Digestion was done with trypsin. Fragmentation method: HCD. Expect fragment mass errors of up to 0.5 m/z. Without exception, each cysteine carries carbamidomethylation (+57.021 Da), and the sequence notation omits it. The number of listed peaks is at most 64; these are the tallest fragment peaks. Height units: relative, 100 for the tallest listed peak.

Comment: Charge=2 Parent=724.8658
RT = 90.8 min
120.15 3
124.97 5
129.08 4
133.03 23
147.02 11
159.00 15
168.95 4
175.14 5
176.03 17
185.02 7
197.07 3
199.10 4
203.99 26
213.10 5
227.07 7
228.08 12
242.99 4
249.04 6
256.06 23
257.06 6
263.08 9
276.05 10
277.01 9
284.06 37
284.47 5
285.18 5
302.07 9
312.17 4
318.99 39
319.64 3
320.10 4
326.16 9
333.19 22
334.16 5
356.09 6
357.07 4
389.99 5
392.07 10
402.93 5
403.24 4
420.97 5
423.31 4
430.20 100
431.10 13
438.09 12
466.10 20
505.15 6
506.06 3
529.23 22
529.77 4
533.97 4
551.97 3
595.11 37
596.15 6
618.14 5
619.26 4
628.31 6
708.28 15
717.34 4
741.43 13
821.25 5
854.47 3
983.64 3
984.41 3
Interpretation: [Carbamyl]-CDFEILVVPWK
Confidence: 0.90
PTMs: carbamylation on the N-terminus | Chemical formula: C68H101N15O18S | Precursor mass error: +0.1 ppm | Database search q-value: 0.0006
Fragment annotation:
430.20 y(3)
318.99 b(2)
595.11 b(4)
203.99 b(1)
529.23 y(4)
333.19 y(2)
466.10 b(3)
176.03 a(1)
708.28 b(5)
159.00 immonium W
431.10 y(3) iso1
741.43 y(6)
438.09 a(3)
147.02 y(1)
628.31 y(5)
596.15 b(4) iso1
821.25 b(6)
129.08 y(1)-H2O
120.15 immonium F
983.64 y(8)
854.47 y(7)